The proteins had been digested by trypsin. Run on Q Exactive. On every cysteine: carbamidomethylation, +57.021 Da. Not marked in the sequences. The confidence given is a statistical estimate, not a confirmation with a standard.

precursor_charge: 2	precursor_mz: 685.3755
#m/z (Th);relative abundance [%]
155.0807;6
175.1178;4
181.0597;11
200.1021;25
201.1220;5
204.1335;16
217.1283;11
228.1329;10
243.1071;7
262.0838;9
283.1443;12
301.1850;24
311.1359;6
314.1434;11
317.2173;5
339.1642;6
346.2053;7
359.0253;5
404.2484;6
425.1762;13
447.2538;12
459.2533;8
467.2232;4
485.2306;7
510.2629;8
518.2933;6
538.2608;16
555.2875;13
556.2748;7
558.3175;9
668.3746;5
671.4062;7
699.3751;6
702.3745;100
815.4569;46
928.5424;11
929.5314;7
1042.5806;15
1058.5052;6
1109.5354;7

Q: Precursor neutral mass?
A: The calculation (m/z − 1.00728) × 2 returns 1368.736 Da.

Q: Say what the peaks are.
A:
200.10 b3+
201.12 y2-NH3+
228.13 internal-NI
243.11 internal-QN
311.14 b4-NH3+
314.14 internal-AQN
346.21 y4+
425.18 b5-NH3+
447.25 y5+
485.23 internal-PSATGA
518.29 y6+
538.26 b6-NH3+
555.29 b6+
668.37 b7+
702.37 y8+
815.46 y9+
928.54 y10+
1042.58 y11+

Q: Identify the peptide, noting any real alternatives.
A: GAAQNIIPSATGAAK
Estimated confidence: 99%

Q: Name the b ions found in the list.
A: b3, b6 and b7.

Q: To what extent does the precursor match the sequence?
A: By calculation the m/z is 685.3753, which means an error of +0.2 ppm.